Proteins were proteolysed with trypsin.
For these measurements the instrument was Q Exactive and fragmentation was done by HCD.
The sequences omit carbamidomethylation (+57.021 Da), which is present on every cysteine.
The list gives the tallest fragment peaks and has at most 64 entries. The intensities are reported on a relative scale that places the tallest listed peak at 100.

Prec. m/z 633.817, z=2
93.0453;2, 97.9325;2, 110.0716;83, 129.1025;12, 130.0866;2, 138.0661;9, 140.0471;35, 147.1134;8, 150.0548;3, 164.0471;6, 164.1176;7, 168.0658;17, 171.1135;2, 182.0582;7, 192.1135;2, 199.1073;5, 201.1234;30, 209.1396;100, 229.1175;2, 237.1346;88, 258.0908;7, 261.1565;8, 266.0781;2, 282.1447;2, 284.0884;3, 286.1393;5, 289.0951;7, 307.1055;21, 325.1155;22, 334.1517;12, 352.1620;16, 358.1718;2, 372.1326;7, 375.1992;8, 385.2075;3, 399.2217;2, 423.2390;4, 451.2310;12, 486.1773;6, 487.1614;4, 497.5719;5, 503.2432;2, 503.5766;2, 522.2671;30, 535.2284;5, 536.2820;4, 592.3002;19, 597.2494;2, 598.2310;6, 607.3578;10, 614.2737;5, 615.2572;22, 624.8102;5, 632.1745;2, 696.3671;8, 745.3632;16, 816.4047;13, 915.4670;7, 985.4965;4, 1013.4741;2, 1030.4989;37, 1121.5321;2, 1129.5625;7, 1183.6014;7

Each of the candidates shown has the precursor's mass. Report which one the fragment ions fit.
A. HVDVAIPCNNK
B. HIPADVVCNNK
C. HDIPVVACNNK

It's A: HVDVAIPCNNK. b and y ions that find a matching peak: 13 for A, 5 for B and 6 for C.

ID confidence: 0.99
Fragment matches:
immonium H: 110.0716
y1-H2O: 129.1025
y1-NH3: 130.0866
y1: 147.1134
int VA: 171.1135
a2: 209.1396
b2: 237.1346
int PC: 258.0908
y2: 261.1565
int DVA: 286.1393
b3-H2O: 334.1517
b3: 352.1620
y3-NH3: 358.1718
int PCN: 372.1326
y3: 375.1992
int VDVA: 385.2075
int DVAI: 399.2217
b4: 451.2310
int PCNN: 486.1773
b5: 522.2671
y4: 535.2284
y5-NH3: 615.2572
precursor-H2O++: 624.8102
y6: 745.3632
y7: 816.4047
y8: 915.4670
y9-NH3: 1013.4741
y9: 1030.4989
y10: 1129.5625